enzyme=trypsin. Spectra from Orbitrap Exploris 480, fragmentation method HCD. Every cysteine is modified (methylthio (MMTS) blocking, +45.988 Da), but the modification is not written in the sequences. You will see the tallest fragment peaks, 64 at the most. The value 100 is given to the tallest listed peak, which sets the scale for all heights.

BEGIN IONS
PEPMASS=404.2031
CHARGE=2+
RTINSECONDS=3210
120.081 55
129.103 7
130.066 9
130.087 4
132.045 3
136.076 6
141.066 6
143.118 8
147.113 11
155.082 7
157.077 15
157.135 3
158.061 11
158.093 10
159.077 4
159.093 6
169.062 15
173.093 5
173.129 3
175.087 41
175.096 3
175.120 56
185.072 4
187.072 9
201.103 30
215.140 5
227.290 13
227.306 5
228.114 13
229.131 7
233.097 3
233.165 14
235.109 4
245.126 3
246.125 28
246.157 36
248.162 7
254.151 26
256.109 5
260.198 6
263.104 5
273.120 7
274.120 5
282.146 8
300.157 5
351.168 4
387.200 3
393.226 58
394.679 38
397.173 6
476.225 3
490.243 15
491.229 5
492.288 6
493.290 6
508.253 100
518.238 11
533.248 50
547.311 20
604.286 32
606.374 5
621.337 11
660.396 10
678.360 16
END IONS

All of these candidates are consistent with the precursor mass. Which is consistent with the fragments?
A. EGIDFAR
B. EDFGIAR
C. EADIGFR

EGIDFAR, option A. The b and y ion matches total 8 for A, 3 for B and 3 for C.

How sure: 0.99
Labelled peaks: {"120.081": "imm(F)", "158.093": "y1-NH3", "159.077": "a2", "169.062": "b2-H2O", "175.120": "y1", "187.072": "b2", "229.131": "y2-NH3", "235.109": "int DF-CO", "246.157": "y2", "263.104": "int DF", "282.146": "b3-H2O", "300.157": "b3", "393.226": "y3", "397.173": "b4-H2O", "490.243": "y4-H2O", "491.229": "y4-NH3", "508.253": "y4", "621.337": "y5", "678.360": "y6"}